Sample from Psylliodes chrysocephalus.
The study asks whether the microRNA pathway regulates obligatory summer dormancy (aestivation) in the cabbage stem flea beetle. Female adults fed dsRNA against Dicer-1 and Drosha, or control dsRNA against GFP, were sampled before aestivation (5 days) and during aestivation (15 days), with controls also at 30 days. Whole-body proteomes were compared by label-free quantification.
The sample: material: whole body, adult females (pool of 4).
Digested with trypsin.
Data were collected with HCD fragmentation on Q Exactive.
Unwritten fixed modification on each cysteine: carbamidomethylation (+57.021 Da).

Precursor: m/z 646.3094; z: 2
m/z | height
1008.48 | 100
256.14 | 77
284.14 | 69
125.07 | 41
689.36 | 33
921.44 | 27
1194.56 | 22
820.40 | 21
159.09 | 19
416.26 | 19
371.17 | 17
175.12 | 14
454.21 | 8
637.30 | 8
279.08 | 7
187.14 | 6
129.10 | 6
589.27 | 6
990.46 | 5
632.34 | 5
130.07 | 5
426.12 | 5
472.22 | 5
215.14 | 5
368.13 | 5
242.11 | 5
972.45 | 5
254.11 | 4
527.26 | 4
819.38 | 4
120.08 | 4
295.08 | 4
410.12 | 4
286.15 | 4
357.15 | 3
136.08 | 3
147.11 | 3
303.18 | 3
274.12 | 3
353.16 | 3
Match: PWSTMGTDIQR (0.99)
Modified residues: none
Mass error: +1.2 ppm
Backbone bonds with an ion: 9 of 10
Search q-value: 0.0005
Source protein: SHSP domain-containing protein (PSYICH_LOCUS8704, A0A9P0GCU5)
Protein positions: 56-66
Neutral mass: 1290.604 Da
Stretches of unproven order: T7-D8
Peak annotations:
imm. W: 159.09
y1: 175.12
a2: 256.14
int WS: 274.12
b2: 284.14
y2-NH3: 286.15
y2: 303.18
b3-H2O: 353.16
b3: 371.17
y3: 416.26
b4-H2O: 454.21
b4: 472.22
y10-NH3²⁺: 589.27
y5: 632.34
precursor-H2O²⁺: 637.30
y6: 689.36
y7: 820.40
y8: 921.44
y9-H2O: 990.46
y9: 1008.48
y10: 1194.56